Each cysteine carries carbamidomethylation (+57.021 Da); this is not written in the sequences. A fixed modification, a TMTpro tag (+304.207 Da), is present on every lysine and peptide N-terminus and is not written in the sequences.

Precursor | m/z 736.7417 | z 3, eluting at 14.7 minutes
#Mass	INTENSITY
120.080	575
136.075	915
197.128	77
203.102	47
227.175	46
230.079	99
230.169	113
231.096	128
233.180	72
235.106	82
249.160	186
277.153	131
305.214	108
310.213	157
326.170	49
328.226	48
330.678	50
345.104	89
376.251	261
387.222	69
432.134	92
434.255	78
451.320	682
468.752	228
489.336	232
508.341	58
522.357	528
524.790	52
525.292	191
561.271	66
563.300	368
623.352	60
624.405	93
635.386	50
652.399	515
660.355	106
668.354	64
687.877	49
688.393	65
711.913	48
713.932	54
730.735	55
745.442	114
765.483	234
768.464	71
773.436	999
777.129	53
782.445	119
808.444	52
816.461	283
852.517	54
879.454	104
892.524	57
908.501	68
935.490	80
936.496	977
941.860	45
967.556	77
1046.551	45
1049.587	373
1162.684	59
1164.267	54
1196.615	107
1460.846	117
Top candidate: EEPIYIITEYMAK
ID confidence: almost certain
PTMs: only the fixed ones | Chemical formula: C90[13C]14H164N16[15N]4O29S | Mass error: -0.6 ppm | Explained intensity: 56% | Cleavages seen: 10 of 12 | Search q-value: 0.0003 | Protein: Tyrosine-protein kinase Lyn (LYN, P07948) | Protein positions: 312-324 | Organism: Homo sapiens | Precursor neutral mass: 2207.203 Da | Stretches of unproven order: T8-E9, Y10-M11
Annotated peaks: imm Y at 136.08 | internal TE-CO at 203.10 | internal II at 227.18 | internal TE at 231.10 | internal IY-CO at 249.16 | internal IY at 277.15 | intact tag at 305.21 | b1 at 434.26 | y1 at 451.32 | y2 at 522.36 | b2 at 563.30 | y3-H2O at 635.39 | b3 at 660.36 | parent-H2O 3+ at 730.74 | a4 at 745.44 | b4 at 773.44 | y4 at 816.46 | a5 at 908.50 | b5 at 936.50 | y6 at 1046.55 | b6 at 1049.59

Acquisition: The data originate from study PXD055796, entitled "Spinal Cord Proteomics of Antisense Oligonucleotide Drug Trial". The sample material stems from Homo sapiens. The sample: run type: fraction series; material: spinal cord tissue; extract: high-pH reversed-phase peptide fraction; fraction: 87. Digestion was done with trypsin. Fragmentation was carried out by HCD, with Orbitrap Astral as the instrument.